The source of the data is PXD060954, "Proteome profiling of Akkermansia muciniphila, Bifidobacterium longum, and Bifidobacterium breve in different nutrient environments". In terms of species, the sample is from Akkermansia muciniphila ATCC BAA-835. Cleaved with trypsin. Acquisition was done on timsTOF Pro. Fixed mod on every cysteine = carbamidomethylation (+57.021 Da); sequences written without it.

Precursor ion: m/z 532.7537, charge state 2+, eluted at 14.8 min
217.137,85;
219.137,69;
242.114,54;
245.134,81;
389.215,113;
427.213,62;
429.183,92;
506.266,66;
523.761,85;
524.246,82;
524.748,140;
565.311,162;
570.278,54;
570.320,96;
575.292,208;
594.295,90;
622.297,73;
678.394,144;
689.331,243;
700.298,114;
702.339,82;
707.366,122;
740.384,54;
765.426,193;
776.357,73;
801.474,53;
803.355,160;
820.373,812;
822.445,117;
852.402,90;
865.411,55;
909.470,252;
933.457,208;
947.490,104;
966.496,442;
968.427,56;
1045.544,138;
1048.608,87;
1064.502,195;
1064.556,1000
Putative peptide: MIMNWQNK
ID confidence: confident
Mods: none; Molecular formula: C46H73N13O12S2; Precursor error: -1.4 ppm; Share of listed intensity explained: 34%; Backbone bonds with an ion: 5 of 7; Precursor neutral mass: 1063.493 Da; Residues the ladder does not order: Q6-K8
What each peak is: 217.137 a2; 245.134 b2; 389.215 y3; 524.246 precursor-NH3++; 575.292 y4; 689.331 y5; 803.355 y6-NH3; 820.373 y6; 933.457 y7; 1064.502 precursor